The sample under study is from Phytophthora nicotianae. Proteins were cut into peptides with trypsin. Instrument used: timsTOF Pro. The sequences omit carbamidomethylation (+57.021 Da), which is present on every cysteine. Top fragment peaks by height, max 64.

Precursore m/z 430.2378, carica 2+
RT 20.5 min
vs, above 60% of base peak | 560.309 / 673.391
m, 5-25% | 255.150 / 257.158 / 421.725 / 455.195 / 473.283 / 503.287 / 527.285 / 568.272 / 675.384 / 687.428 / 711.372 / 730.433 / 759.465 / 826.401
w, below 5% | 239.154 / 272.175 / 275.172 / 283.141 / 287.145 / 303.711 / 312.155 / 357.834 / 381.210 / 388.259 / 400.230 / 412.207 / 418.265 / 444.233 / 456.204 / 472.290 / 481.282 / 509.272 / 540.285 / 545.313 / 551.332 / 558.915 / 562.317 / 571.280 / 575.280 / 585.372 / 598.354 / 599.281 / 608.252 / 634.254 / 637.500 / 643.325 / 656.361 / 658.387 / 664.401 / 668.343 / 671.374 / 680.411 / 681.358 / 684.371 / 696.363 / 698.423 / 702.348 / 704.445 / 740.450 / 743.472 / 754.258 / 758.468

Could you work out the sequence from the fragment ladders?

The precursor ion (m/z 430.2378, charge 2+) has a neutral mass of 858.461 Da.

Reading from the C-terminal end, the y series starts at water plus a proton (19.018):
y2 275.172: +256.154 = a gap that fits K + Q (order open)
y3 388.259: +113.087 = L/I
y4 503.287: +115.028 = D
y5 560.309: +57.022 = G
y6 673.391: +113.082 = L/I
Delta mass, final y ion to intact peptide (MH+): 186.08 = W

Combined: WLGDL<256.154>. These steps give only the mass of each gap. Read L as L or I.

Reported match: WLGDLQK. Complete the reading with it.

QK accounts for the 256.154 gap (calc. 256.154).
The peptide's calculated mass is 858.460 Da.

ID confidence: 98%
Interpreted peaks: 275.172 y2; 388.259 y3; 503.287 y4; 560.309 y5; 673.391 y6; 656.361 y6-NH3; 272.175 a2; 421.725 p-NH3(2+)